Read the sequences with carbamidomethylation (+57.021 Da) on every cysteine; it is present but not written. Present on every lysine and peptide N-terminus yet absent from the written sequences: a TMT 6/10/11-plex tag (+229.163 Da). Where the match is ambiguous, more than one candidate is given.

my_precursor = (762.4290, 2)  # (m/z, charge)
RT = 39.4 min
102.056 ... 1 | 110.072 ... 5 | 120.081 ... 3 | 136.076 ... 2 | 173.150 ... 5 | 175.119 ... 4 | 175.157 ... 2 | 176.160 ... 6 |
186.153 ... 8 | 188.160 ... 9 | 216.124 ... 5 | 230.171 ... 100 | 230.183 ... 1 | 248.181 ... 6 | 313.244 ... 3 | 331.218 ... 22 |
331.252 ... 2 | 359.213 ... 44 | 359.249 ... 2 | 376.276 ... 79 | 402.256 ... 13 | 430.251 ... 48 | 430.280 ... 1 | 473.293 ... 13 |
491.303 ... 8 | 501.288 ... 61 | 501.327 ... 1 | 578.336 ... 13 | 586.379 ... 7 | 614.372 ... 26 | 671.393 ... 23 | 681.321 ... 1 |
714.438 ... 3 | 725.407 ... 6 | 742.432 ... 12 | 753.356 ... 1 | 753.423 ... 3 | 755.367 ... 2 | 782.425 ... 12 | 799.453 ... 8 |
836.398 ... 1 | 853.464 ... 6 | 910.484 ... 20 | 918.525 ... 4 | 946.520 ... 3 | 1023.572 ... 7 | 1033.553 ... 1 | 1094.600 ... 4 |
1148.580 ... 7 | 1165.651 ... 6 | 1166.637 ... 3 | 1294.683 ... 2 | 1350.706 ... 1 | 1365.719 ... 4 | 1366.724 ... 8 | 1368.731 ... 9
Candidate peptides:
- EAALGAGFSDK, firm
PTMs: only the fixed ones
Molecular formula: C62[13C]8H112N14[15N]2O21
Monoisotopic mass: 1522.8397 Da
Share of listed intensity explained: 86%
Bond coverage: 10 of 10
Order taken from the database: none
Peak identities:
102.056	E immonium
120.081	F immonium
230.171	whole tag
331.218	a1
359.213	b1
359.249	y1-NH3
376.276	y1
402.256	a2
430.251	b2
473.293	a3
491.303	y2
501.288	b3
578.336	y3
586.379	a4
614.372	b4
671.393	b5
714.438	a6
725.407	y4
742.432	b6
753.423	parent-H2O++
782.425	y5
799.453	b7
853.464	y6
910.484	y7
918.525	a8
946.520	b8
1023.572	y8
1033.553	b9
1094.600	y9
1148.580	b10
1165.651	y10

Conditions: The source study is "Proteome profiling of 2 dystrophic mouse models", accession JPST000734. The sample was sourced from Mus musculus. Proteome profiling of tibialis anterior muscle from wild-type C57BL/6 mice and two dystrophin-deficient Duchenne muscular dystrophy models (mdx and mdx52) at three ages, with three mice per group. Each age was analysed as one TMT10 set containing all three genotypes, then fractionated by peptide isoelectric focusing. Sample conditions: strain: C57BL/6 background; material: tibialis anterior muscle; health: mixed: healthy and Duchenne muscular dystrophy models; time: 80 weeks of age; multiplexed genotypes: wild type, mdx, mdx52 (3 mice each); fraction: IEF fraction 41. Proteins were cut into peptides with trypsin. How were the spectra acquired? On Q Exactive, using HCD.